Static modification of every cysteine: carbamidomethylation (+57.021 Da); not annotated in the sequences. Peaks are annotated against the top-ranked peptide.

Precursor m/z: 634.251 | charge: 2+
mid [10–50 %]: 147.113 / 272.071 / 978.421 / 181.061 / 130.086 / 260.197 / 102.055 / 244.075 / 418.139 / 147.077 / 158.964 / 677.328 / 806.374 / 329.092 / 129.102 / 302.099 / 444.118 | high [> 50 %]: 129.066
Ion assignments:
y1 +K 147.113
y2 +L 260.197
y5 +CQE 677.328
y6 +E 806.374
y8 +GD 978.421
y1-H2O 129.102
y1-NH3 130.086
b2-H2O 272.071
b3-H2O 329.092
b4-H2O 444.118
a1 102.055
internal GDE 302.099
internal ECQ 418.139
Best candidate: ECGDECQELK (prob. 99%)
Calculated monoisotopic mass: 1266.4857 Da
Cleavages seen: 5 of 9
From protein: Odorant-binding protein (Obp1f, P08937)
Residues: 59-68
Species: Rattus norvegicus
Observed mass: 1266.487 Da
Cleavage: one end was not made by the enzyme

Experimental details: The sample was prepared from Rattus norvegicus. Sample details: method: nanoLC-MS/MS, data-dependent acquisition, label-free. The protease here was trypsin.